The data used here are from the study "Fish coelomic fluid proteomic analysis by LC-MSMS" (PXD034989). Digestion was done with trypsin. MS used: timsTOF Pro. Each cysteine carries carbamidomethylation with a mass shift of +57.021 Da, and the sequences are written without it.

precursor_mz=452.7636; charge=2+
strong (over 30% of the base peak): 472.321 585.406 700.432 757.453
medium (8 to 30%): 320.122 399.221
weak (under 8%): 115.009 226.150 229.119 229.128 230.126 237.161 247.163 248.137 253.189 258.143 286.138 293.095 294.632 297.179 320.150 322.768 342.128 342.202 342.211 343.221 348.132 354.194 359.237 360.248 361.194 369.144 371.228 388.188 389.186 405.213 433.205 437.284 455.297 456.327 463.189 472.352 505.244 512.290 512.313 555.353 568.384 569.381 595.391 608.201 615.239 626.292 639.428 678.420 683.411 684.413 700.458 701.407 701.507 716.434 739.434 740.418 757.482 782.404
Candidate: FGDILIAR (very high, 99%)
Matched intensity: 79%
Backbone bonds with an ion: 5 of 7
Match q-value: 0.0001
Neutral mass: 903.513 Da
Fragment ions: 359.237 y3, 472.321 y4, 585.406 y5, 700.432 y6, 757.453 y7, 320.122 b3, 433.205 b4, 229.128 y2-17, 342.211 y3-17, 455.297 y4-17, 342.202 y6-17^2+, 739.434 y7-18, 740.418 y7-17, 405.213 a4, 229.119 int DI, 286.138 int GDI, 399.221 int GDIL